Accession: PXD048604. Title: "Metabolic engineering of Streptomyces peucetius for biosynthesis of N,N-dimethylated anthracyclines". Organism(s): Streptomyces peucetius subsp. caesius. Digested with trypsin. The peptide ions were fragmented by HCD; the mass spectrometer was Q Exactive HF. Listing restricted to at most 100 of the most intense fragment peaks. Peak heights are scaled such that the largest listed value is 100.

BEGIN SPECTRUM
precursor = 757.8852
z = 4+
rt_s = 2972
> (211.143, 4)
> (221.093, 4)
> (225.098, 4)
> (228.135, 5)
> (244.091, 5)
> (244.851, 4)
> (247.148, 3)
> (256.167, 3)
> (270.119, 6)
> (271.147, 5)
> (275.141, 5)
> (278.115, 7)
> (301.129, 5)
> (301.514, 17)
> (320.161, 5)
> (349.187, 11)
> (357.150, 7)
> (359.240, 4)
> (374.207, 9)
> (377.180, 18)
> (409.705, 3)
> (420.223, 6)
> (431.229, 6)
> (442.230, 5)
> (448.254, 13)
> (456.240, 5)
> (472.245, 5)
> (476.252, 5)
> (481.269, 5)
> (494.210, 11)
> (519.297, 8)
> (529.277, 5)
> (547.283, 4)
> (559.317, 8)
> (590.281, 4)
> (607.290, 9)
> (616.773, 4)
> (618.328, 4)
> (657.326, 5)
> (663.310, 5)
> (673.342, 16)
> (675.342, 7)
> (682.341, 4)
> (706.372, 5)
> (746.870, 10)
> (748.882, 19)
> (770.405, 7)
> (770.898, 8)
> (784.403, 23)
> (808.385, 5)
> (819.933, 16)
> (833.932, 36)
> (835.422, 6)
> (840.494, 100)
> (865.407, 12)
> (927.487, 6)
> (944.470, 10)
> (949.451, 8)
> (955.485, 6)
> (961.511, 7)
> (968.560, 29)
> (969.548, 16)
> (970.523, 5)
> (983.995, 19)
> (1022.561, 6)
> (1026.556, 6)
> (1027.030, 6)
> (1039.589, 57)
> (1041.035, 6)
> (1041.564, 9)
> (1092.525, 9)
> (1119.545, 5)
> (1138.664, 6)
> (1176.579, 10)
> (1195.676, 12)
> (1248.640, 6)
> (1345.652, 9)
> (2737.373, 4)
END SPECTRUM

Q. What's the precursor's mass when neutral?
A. First m/z − 1.00728, then × 4: 3027.512 Da.

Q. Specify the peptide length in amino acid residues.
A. Peptide length = 28 residues.

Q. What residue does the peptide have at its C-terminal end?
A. The residue is asparagine (N).

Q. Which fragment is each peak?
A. 270.119 = y2, 357.150 = y3, 494.210 = y4, 607.290 = y5, 706.372 = y6, 835.422 = y7, 949.451 = y8, 1119.545 = y10, 1176.579 = y11, 271.147 = b2, 944.470 = b9, 748.882 = b14²⁺, 784.403 = b15²⁺, 833.932 = b16²⁺, 618.328 = b17³⁺, 955.485 = b18²⁺, 983.995 = b19²⁺, 1345.652 = y12-NH3, 228.135 = int(GGL), 301.129 = int(WGG)

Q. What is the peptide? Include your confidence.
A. RNSVTGTVEARPNNAVWGGLNEVLHSHN (confidence 99%)

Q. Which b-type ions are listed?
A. b2, b9, b14, b15, b16, b17, b18 and b19.

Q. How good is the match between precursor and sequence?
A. The calculated m/z comes out at 757.8829, for an error of +3.1 ppm.

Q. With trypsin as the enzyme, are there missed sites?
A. n = 1; after R1.

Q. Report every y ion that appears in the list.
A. y2, y3, y4, y5, y6, y7, y8, y10 and y11.